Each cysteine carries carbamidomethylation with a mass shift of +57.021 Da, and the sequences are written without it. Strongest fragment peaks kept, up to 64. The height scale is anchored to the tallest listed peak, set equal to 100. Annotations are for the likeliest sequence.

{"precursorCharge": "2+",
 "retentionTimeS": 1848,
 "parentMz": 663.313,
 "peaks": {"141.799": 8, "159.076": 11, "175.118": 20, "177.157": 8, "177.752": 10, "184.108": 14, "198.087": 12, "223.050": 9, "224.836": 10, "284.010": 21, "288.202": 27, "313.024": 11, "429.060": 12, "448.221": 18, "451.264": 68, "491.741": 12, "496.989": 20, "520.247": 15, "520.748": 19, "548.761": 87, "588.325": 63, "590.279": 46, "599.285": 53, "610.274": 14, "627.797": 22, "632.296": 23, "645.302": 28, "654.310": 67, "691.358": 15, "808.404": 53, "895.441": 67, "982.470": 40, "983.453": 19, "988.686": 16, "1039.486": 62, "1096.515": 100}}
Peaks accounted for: GT internal 159.076; y1 175.118; y2 288.202; y7²⁺ 448.221; y3 451.264; y8²⁺ 491.741; y9²⁺ 520.247; y9²⁺ 13C 520.748; y10²⁺ 548.761; y4 588.325; y11-H2O²⁺ 590.279; y11²⁺ 599.285; y12²⁺ 627.797; precursor-H2O²⁺ 654.310; y6 808.404; y7 895.441; y8 982.470; y9 1039.486; y10 1096.515
What it could be:
1) AGTGGSSGYHYLR (0.99)
Modifications: none; Formula: C57H84N18O19

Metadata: The sample analysed here came from Homo sapiens. Enzyme: trypsin. Precursors were fragmented using HCD.